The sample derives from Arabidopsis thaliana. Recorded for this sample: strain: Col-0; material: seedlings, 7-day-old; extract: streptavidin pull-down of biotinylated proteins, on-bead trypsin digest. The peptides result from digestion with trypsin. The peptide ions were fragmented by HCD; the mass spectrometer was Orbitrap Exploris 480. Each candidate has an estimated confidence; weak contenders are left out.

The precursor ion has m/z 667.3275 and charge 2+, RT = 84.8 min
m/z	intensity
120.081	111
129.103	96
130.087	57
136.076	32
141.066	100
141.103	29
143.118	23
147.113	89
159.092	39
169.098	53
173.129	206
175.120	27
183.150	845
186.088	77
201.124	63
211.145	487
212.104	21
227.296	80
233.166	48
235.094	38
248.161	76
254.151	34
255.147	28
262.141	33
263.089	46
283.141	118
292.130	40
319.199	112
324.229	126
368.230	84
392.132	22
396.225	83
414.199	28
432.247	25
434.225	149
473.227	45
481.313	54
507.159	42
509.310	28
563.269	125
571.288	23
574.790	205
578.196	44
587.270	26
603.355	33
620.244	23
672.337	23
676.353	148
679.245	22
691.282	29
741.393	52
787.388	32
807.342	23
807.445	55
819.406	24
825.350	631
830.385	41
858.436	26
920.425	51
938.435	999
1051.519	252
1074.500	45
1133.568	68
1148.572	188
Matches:
1. GGAPILC(mmts)IEDATK [secure]
Modifications: methylthio (MMTS) blocking on C7; Formula: C56H96N14O19S2; Bond coverage: 10 of 12; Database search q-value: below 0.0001; Observed mass: 1332.640 Da; Residues the ladder does not order: G1-A3
Explained peaks: 147.113 (y1), 248.161 (y2), 319.199 (y3), 434.225 (y4), 563.269 (y5), 676.353 (y6), 825.350 (y7), 938.435 (y8), 1051.519 (y9), 1148.572 (y10), 574.790 (y10++), 186.088 (b3), 283.141 (b4), 396.225 (b5), 509.310 (b6), 129.103 (y1-H2O), 130.087 (y1-NH3), 807.342 (y7-H2O), 920.425 (y8-H2O), 255.147 (a4), 368.230 (a5), 481.313 (a6), 141.103 (int AP-CO), 169.098 (int AP), 183.150 (int PI-CO), 211.145 (int PI), 235.094 (int LC(mmts)-CO), 263.089 (int LC(mmts)), 324.229 (int PIL), 392.132 (int C(mmts)IE), 473.227 (int PILC(mmts)), 507.159 (int C(mmts)IED)